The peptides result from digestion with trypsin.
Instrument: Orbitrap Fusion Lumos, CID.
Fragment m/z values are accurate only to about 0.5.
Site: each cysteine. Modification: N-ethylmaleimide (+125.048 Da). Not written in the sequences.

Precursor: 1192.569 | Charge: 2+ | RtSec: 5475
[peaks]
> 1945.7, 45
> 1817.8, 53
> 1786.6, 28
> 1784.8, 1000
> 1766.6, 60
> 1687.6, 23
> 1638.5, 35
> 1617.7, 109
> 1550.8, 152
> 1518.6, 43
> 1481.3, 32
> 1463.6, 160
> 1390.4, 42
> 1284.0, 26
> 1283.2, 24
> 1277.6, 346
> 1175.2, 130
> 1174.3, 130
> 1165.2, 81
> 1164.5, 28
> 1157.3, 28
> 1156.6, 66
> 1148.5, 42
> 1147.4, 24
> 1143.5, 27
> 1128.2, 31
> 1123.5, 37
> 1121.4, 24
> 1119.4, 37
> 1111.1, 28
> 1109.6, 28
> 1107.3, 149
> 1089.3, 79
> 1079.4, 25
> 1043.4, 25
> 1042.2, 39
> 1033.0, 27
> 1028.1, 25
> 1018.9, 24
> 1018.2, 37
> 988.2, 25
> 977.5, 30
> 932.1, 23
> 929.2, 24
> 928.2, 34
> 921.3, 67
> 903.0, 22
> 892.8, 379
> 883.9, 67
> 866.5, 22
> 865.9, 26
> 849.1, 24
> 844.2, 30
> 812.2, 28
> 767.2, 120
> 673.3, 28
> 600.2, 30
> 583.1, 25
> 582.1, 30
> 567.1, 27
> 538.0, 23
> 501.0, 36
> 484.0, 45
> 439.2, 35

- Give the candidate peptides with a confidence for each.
  * NGEEAVPHSWPWQVSLQYEK | 99%

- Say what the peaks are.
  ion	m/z
y_3	439.2
b_5-NH3	484.0
b_5	501.0
y_4	567.1
b_6-H2O	582.1
b_6	600.2
y_6	767.2
y_7	866.5
y_14²⁺	892.8
b_9	921.3
a_10	1079.4
b_10-H2O	1089.3
b_10	1107.3
y_10	1277.6
b_12	1390.4
y_11	1463.6
b_13	1518.6
y_12	1550.8
b_14	1617.7
y_14	1784.8
b_16	1817.8
b_17	1945.7

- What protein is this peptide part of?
  Chymotrypsin-like elastase family member 3B (Cela3b, Q9CQ52), residues 30 to 49.

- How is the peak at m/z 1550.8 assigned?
  The annotation at m/z 1550.8 is y_12, which stands for the last 12 residues (SWPWQVSLQYEK), charge 1+.

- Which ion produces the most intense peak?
  m/z: 1784.8 | Ion: y_14 | Description: the last 14 residues (PHSWPWQVSLQYEK), charge 1+